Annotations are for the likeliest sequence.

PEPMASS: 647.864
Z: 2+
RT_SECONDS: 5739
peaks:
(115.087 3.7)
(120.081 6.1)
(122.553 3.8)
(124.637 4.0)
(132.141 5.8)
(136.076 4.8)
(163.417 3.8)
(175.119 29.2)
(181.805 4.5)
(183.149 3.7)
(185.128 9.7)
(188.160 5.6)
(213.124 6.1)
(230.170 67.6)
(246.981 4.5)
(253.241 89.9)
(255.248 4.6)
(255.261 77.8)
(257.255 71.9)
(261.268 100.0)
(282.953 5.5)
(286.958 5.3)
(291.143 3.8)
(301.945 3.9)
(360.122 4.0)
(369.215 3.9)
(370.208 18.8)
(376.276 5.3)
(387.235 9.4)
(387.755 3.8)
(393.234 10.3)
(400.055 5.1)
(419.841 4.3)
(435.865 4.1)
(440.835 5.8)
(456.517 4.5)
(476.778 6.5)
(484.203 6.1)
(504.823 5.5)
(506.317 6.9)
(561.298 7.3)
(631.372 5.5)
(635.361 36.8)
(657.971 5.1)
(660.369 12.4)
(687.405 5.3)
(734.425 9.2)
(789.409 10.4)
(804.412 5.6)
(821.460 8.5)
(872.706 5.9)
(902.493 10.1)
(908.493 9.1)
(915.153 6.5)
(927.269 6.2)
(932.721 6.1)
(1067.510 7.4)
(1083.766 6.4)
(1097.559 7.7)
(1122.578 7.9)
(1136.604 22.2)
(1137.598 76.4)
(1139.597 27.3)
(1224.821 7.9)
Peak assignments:
136.08  immonium Y
175.12  y1
230.17  intact tag
370.21  y3-NH3
387.24  y3
393.23  b1
506.32  b2
561.30  y5
635.36  b3
660.37  y6
734.43  b4
789.41  y7
821.46  b5
902.49  y8
908.49  b6
First choice: [TMT6plex]-YIEVSSP[Oxidation]VR
Probability: 75%
Competing matches: none
Neutral mass: 1293.713 Da

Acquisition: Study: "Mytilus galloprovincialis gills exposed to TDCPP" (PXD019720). Species of origin: Mytilus galloprovincialis. Experimental condition: run type: fraction series; material: gills; mixed conditions: control, solvent control (acetone) and TDCPP 10 µg/L at 7 and 28 days; extract: high pH reversed-phase peptide fraction; fraction: fraction 3. The sample was digested using trypsin. MS used: LTQ Orbitrap Elite.